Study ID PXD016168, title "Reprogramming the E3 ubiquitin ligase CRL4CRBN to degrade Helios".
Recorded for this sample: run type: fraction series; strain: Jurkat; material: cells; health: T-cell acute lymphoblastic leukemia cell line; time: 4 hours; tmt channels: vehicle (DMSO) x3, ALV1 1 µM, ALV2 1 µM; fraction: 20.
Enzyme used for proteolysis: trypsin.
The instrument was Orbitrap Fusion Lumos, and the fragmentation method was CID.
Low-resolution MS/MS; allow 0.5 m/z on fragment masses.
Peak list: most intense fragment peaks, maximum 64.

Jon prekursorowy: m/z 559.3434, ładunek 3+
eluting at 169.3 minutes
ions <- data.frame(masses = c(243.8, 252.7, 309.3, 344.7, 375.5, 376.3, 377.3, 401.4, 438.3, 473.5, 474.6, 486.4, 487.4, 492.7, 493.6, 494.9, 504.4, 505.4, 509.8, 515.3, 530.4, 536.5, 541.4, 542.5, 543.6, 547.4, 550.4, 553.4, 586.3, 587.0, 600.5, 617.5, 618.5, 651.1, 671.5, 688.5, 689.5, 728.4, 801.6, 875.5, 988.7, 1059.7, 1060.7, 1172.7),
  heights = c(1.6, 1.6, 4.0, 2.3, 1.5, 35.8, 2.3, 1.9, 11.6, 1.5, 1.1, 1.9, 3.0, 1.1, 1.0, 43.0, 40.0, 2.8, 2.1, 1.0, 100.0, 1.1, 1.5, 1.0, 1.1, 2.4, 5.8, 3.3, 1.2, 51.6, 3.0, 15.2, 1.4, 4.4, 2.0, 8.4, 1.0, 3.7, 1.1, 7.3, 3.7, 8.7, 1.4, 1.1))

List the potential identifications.
1. (+229.16)-GIEAQFLALQK(+229.16) (99%)

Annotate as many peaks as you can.
376.3 is y1, 504.4 is y2, 617.5 is y3, 309.3 is y3++, 688.5 is y4, 344.7 is y4++, 801.6 is y5, 728.4 is b5, 875.5 is b6, 438.3 is b6++, 988.7 is b7, 494.9 is b7++, 530.4 is b8++, 587.0 is b9++, 651.1 is b10++, 487.4 is y2-NH3, 671.5 is y4-NH3, 1059.7 is b8 or y7-NH3, 553.4 is precursor-H2O+++, 377.3 is y1 isotope, 505.4 is y2 isotope, 618.5 is y3 isotope, 689.5 is y4 isotope

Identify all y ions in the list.
y1, y2, y3, y4 and y5.

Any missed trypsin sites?
Zero missed sites.

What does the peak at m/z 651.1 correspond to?
The ion b10++ gives the peak at m/z 651.1; it corresponds to the first 10 residues (GIEAQFLALQ), charge 2+.